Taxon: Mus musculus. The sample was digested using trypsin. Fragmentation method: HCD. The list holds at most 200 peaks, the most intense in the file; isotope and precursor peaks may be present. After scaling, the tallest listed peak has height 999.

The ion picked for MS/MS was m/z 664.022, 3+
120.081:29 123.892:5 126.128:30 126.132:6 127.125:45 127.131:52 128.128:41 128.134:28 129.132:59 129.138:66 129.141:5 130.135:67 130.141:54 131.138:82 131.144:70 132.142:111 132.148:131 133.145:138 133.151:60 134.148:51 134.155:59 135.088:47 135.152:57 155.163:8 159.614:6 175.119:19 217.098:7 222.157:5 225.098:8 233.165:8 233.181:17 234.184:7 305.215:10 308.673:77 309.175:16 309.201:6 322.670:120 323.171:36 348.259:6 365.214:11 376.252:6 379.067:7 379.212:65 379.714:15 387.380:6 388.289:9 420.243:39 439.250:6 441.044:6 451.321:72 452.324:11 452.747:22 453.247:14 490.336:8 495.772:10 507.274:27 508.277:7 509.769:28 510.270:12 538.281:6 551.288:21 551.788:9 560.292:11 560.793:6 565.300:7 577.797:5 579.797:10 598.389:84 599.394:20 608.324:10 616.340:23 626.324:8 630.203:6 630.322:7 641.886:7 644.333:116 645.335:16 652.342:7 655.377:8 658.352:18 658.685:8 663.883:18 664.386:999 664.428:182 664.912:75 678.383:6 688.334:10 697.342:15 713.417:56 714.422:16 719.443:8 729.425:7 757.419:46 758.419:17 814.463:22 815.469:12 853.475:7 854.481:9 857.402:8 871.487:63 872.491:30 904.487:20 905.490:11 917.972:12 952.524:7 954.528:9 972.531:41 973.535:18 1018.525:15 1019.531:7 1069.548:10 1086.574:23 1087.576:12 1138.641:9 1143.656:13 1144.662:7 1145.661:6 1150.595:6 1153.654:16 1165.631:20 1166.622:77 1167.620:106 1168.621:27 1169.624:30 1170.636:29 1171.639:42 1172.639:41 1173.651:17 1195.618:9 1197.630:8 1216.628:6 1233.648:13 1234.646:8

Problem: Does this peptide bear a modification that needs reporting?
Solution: Yes, as follows: a TMTpro tag on the N-terminus and a TMTpro tag on K12.

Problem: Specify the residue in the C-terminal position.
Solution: Residue: lysine (K).

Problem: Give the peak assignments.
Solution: 120.08 -> Imm-F | 126.13 -> tag reporter | 126.13 -> tag reporter | 127.13 -> tag reporter | 127.13 -> tag reporter | 128.13 -> tag reporter | 128.13 -> tag reporter | 129.13 -> tag reporter | 129.14 -> tag reporter | 129.14 -> tag reporter | 130.14 -> tag reporter | 130.14 -> tag reporter | 131.14 -> tag reporter | 131.14 -> tag reporter | 132.14 -> tag reporter | 132.15 -> tag reporter | 133.15 -> tag reporter | 133.15 -> tag reporter | 134.15 -> tag reporter | 134.16 -> tag reporter | 135.15 -> tag reporter | 225.10 -> SH internal | 305.22 -> intact tag | 322.67 -> b3++ | 323.17 -> b3++ M+1 | 379.21 -> b4++ | 379.71 -> b4++ M+1 | 420.24 -> b1+ | 451.32 -> y1+ | 452.32 -> y1+ M+1 | 452.75 -> b5++ | 453.25 -> b5++ M+1 | 507.27 -> b2+ | 508.28 -> b2+ M+1 | 509.77 -> b6++ | 510.27 -> b6++ M+1 | 551.29 -> b7-H2O++ | 551.79 -> b7-H2O++ M+1 | 560.29 -> b7++ | 560.79 -> b7++ M+1 | 579.80 -> b8-H2O++ | 598.39 -> y2+ | 599.39 -> y2+ M+1 | 608.32 -> y8-H2O++ | 616.34 -> a3+ | 626.32 -> b3-H2O+ | 630.32 -> b9-H2O++ | 644.33 -> b3+ | 645.34 -> b3+ M+1 | 658.35 -> precursor-NH3+++ | 658.69 -> precursor-NH3+++ M+1 | 688.33 -> b10-NH3++ | 713.42 -> y3+ | 714.42 -> y3+ M+1 | 729.43 -> a4+ | 757.42 -> b4+ | 758.42 -> b4+ M+1 | 814.46 -> y4+ | 815.47 -> y4+ M+1 | 853.48 -> y5-H2O+ | 871.49 -> y5+ | 872.49 -> y5+ M+1 | 904.49 -> b5+ | 905.49 -> b5+ M+1 | 954.53 -> y6-H2O+ | 972.53 -> y6+ | 973.54 -> y6+ M+1 | 1018.53 -> b6+ | 1019.53 -> b6+ M+1 | 1069.55 -> y7-NH3+ | 1086.57 -> y7+ | 1087.58 -> y7+ M+1 | 1216.63 -> y8-NH3+ | 1233.65 -> y8+ | 1234.65 -> y8+ M+1

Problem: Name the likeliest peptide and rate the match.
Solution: (tmtpro)-DSHLFNTGTDFK(tmtpro)
Chance of being right: 0.99

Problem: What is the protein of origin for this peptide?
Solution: Bridge-like lipid transfer protein family member 3B (Bltp3b, A2RSJ4), residues 1359 to 1370.